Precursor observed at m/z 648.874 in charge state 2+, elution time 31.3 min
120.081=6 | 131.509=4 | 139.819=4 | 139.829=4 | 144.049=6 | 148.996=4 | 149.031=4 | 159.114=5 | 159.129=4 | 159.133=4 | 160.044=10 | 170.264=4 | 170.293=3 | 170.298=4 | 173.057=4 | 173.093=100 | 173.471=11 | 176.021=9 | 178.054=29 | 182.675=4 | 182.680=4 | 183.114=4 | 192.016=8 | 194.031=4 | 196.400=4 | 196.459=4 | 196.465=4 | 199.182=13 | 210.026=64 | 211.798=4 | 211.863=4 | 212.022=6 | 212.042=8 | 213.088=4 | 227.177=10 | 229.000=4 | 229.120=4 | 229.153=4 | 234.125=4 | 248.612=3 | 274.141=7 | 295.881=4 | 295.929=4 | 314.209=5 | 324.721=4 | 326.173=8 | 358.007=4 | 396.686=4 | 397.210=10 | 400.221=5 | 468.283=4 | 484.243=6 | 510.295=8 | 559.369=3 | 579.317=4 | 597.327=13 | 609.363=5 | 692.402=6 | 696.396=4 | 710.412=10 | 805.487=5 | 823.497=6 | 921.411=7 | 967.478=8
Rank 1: LLSPDIAIVTTPG
Confidence in the match: probable
Lower-ranked matches: LLSPDAIIVTTPG (unlikely)
Modified residues: none
Theoretical neutral mass: 1295.7337 Da
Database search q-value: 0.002
From protein: LL-diaminopimelate aminotransferase (dapC, Q1Q3U7)
Peptide ends: one end was not made by the enzyme
Order taken from the database: P4-A7, V9-T10, P12-G13
Fragment annotation, assuming the first: 173.093 [y2]; 274.141 [y3]; 227.177 [b2]; 314.209 [b3]; 710.412 [b7]; 823.497 [b8]; 692.402 [b7-H2O]; 805.487 [b8-H2O]; 199.182 [a2]; 326.173 [PDI internal]; 397.210 [PDIA internal]; 510.295 [PDIAI internal]; 609.363 [PDIAIV internal]

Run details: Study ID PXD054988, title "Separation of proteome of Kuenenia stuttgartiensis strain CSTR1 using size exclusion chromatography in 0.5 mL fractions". The material is from Candidatus Kuenenia stuttgartensis. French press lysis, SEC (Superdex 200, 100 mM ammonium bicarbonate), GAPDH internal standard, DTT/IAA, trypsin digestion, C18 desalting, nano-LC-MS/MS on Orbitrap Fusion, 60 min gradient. The enzyme used for digestion was trypsin. Acquired on Orbitrap Fusion with HCD.